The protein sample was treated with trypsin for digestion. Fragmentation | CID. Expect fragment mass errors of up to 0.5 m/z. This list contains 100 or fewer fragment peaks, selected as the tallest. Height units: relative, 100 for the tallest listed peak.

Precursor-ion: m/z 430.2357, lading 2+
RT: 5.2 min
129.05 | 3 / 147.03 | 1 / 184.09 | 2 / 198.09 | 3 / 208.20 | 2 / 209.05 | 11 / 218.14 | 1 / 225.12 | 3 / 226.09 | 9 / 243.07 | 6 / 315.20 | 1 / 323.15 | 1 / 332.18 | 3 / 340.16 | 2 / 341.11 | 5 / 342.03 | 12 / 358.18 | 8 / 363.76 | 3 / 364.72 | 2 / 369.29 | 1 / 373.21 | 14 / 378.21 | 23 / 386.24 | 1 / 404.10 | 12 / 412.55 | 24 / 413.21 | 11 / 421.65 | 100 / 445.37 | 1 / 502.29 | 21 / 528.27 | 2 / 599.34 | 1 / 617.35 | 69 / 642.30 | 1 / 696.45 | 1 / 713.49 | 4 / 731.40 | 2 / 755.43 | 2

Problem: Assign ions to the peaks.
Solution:
  421.65 p-H2O^2
  617.35 y6
  502.29 y5
  373.21 y7^2
  226.09 b2-NH3
  358.18 b3
  243.07 b2
  341.11 b3-NH3
  713.49 b7
  129.05 y1-H2O
  225.12 b2-H2O
  332.18 y3
  528.27 b5
  218.14 y2
  642.30 b6

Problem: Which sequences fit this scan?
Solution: NKDGINAK
Confidence: 99%